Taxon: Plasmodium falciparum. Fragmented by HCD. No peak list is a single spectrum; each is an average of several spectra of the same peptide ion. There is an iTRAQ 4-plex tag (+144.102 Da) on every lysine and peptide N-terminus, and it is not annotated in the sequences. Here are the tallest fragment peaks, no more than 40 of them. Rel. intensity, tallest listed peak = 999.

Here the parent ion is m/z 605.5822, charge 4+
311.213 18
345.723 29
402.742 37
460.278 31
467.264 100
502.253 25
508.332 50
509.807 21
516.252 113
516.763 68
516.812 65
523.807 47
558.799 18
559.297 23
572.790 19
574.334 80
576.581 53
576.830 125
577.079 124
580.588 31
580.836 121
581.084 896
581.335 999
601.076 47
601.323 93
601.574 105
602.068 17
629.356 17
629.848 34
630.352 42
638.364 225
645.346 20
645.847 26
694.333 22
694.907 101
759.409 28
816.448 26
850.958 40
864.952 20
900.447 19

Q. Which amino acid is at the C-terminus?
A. Lysine, K.

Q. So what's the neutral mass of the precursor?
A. In daltons, 2418.300, from (m/z − 1.00728) × 4.

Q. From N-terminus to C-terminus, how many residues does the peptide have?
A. The peptide is 16 residues long.

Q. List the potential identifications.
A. LLHIS(ph)NEIQDINQNKK, 99%

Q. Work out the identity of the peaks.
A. 460.28 [y5++]; 516.81 [y6++]; 574.33 [y7++]; 638.36 [y8++]; 694.91 [y9++]; 759.41 [y10++]; 816.45 [y11++]; 508.33 [b3]; 311.21 [b4++]; 516.25 [b7++]; 572.79 [b8++]; 694.33 [b10++]; 629.36 [y8-H2O++]; 629.85 [y8-NH3++]; 850.96 [y12-H3PO4++]; 345.72 [b5-H3PO4++]; 402.74 [b6-H3PO4++]; 467.26 [b7-H3PO4++]; 523.81 [b8-H3PO4++]; 645.35 [b10-H3PO4++]; 581.08 [prec-H3PO4++++]; 601.08 [prec-H2O++++]; 601.32 [prec-NH3++++]; 516.76 [b7++ isotope]; 581.34 [prec-H3PO4++++ isotope]; 601.57 [prec-NH3++++ isotope]; 630.35 [y8-NH3++ isotope]; 645.85 [b10-H3PO4++ isotope]

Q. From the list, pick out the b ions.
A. b3, b4, b7, b8 and b10.

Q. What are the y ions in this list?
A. y5, y6, y7, y8, y9, y10 and y11.